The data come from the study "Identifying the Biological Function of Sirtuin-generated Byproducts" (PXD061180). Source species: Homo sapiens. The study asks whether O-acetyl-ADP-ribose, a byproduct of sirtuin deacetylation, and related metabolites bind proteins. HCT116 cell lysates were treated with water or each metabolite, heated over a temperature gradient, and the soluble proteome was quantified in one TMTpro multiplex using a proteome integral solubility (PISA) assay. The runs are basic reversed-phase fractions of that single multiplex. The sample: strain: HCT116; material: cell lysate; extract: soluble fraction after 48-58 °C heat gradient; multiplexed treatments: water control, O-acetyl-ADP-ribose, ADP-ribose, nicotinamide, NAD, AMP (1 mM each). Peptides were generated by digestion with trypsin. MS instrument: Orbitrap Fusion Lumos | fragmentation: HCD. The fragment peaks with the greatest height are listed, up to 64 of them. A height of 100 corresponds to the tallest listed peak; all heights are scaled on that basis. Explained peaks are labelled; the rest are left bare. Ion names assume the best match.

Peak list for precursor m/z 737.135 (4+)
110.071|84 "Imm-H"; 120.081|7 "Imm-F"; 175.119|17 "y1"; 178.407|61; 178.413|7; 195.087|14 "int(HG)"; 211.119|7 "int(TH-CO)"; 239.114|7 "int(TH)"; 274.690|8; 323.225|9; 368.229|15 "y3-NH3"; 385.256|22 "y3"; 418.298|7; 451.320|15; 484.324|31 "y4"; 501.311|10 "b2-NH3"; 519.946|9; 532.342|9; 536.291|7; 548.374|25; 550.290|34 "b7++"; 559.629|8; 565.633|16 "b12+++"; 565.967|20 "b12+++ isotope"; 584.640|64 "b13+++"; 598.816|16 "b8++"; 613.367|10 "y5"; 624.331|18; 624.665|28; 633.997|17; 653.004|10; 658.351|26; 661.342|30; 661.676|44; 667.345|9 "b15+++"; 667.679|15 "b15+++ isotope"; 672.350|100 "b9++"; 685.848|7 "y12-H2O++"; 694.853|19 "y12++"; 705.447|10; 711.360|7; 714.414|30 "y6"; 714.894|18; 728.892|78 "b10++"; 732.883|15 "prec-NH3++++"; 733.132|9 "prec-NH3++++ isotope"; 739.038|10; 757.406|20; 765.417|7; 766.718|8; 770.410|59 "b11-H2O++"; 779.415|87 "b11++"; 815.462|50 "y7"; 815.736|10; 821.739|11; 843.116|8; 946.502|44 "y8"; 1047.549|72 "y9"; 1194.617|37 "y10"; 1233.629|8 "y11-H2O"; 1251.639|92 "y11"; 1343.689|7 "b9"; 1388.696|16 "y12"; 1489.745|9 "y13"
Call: (tmtpro)-GRPPEEEPFITHGFTMTTEVPLR
Assignment confidence: 0.99
Also possible: none in contention
Molecular formula: C126[13C]7H206N32[15N]2O39S; Calculated mass: 2944.5078 Da; Intensity explained: 72%; Bonds covered: 15 of 22; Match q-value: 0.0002; Organism: Homo sapiens; Precursor neutral mass: 2944.511 Da; Residues the ladder does not order: G1-E7, P21-L22